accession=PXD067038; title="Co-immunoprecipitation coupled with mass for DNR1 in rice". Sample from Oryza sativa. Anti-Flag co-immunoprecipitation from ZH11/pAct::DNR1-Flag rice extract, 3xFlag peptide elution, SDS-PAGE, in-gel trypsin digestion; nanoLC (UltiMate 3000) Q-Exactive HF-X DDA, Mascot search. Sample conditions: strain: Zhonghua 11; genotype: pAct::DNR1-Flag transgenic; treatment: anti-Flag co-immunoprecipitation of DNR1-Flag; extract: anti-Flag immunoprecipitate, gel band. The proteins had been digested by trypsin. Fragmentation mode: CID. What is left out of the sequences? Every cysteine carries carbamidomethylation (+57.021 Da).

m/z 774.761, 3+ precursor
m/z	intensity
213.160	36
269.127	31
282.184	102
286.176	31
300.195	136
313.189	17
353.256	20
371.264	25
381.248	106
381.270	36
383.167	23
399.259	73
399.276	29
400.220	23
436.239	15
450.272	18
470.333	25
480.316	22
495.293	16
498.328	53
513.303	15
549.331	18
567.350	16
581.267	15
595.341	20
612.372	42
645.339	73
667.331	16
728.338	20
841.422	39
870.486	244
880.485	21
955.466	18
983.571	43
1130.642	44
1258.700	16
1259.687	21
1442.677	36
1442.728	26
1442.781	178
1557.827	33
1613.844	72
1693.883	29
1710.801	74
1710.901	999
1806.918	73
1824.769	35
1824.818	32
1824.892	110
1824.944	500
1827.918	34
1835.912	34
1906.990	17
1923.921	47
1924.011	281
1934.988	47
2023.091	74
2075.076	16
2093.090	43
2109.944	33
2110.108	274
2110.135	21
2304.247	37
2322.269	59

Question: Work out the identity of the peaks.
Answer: 645.339: y5, 870.486: y7, 983.571: y8, 1130.642: y9, 1258.700: y11, 1442.781: y13, 1613.844: y15, 1710.901: y16, 1824.944: y17, 1924.011: y18, 2023.091: y19, 2110.108: y20, 213.160: b2, 300.195: b3, 399.259: b4, 498.328: b5, 612.372: b6, 880.485: b9, 400.220: y3-NH3, 1693.883: y16-NH3, 1806.918: y17-H2O, 1906.990: y18-NH3, 2093.090: y20-NH3, 282.184: b3-H2O, 381.248: b4-H2O, 480.316: b5-H2O, 595.341: b6-NH3, 371.264: a4, 470.333: a5, 2322.269: p, 269.127: internal NPG, 286.176: internal VSV, 313.189: internal VVN, 383.167: internal NPGN

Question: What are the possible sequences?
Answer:
* LVSVVNPGNPSGAFIPKPMLER | almost certain, 99%